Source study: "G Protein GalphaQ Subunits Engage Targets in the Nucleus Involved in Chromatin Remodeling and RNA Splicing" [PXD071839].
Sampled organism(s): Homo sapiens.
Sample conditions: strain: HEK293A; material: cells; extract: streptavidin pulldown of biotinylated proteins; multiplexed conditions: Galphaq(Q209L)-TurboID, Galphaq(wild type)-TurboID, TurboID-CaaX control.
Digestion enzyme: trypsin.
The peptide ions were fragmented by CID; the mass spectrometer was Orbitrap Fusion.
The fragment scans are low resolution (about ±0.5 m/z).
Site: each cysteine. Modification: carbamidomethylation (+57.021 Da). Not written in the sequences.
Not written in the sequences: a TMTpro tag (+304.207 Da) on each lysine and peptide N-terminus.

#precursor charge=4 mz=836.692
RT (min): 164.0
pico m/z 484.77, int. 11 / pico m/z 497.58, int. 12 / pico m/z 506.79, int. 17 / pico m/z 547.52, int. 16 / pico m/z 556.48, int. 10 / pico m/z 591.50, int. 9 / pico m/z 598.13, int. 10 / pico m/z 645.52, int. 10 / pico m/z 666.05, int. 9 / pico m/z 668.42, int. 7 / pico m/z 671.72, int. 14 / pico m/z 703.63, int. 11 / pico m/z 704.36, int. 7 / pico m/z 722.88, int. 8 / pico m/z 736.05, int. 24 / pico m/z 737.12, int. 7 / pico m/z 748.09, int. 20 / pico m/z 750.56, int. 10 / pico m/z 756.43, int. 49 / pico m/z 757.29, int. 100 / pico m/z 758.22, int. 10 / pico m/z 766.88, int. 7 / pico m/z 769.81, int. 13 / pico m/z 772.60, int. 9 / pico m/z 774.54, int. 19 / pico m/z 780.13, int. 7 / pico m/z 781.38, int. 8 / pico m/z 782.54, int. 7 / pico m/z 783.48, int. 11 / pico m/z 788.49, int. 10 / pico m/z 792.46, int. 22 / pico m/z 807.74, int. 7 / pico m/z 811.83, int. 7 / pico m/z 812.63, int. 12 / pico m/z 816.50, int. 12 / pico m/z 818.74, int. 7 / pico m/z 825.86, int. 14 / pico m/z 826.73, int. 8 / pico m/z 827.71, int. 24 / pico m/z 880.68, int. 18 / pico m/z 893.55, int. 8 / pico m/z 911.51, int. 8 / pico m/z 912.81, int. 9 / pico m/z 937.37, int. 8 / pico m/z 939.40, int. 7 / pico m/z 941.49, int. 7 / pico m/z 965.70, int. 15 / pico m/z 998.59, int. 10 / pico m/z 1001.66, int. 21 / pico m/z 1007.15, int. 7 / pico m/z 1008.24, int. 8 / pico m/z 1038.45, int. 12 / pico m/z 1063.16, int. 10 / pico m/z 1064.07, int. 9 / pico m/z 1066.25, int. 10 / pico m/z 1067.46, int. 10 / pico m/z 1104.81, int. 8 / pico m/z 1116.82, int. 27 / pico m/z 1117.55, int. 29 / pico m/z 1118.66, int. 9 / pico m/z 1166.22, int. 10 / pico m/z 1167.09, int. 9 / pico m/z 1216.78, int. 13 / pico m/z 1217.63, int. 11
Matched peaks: 556.48 [b7²⁺]; 645.52 [b3]; 668.42 [y6]; 671.72 [b9²⁺]; 722.88 [y13²⁺]; 736.05 [b10²⁺]; 756.43 [b4-H2O]; 772.60 [y14²⁺]; 774.54 [b4]; 781.38 [y7]; 792.46 [b11²⁺]; 880.68 [y16²⁺]; 893.55 [b5-H2O]; 911.51 [b5]; 937.37 [y17²⁺]; 1001.66 [y18²⁺]; 1066.25 [y19²⁺]; 1104.81 [b17-H2O²⁺]; 1116.82 [y20²⁺]; 1117.55 [y10]; 1118.66 [y10 M+1]; 1166.22 [y21²⁺]; 1216.78 [y11 or y22²⁺]
Proposed sequence: LQVEHTVTEEITDVDLVHAQIHVAEGR via the M+1 peak (0.85)
Mods: only the fixed ones
Formula: C139[13C]7H237N39[15N]2O48
Calculated mass: 3341.7540 Da
Bonds covered: 14 of 26
Source protein: Pyruvate carboxylase, mitochondrial (PC, P11498)
Protein's organism: Homo sapiens
Stretches of unproven order: L1-V3, T12-D13, D15-V17, H18-Q20, H22-R27